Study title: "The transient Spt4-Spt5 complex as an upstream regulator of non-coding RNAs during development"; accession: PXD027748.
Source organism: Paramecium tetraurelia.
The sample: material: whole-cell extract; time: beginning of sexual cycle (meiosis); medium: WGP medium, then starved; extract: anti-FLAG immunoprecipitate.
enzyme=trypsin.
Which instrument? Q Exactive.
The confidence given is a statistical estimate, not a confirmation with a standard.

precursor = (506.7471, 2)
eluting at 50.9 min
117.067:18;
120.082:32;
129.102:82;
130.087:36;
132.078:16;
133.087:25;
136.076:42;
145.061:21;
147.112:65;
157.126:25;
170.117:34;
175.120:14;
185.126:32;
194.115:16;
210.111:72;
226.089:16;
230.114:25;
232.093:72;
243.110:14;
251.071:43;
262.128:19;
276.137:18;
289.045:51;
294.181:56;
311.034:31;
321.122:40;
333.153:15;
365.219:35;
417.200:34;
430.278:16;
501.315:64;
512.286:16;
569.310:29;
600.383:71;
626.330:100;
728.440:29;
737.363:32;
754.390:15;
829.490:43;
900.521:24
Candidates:
  GSNQGGFAFK: 99%
Modified residues: none
Elemental formula: C45H65N13O14
Intensity explained: 38%
Bonds covered: 8 of 9
From protein: Uncharacterized protein (GSPATT00020752001, A0DVN2)
Position in protein: 782-791
Marked peaks:
147.112: y1+
294.181: y2+
365.219: y3+
512.286: y4+
569.310: y5+
626.330: y6+
754.390: y7+
145.061: b2+
129.102: y1-H2O+
130.087: y1-NH3+
737.363: y7-NH3+
117.067: a2+
243.110: int QGG
120.082: immonium F
Likely also present: IATQVALAAR/2 at m/z 507.31, with y1+ 175.120, y4+ 430.278, y5+ 501.315, y6+ 600.383, y7+ 728.440, y8+ 829.490, y9+ 900.521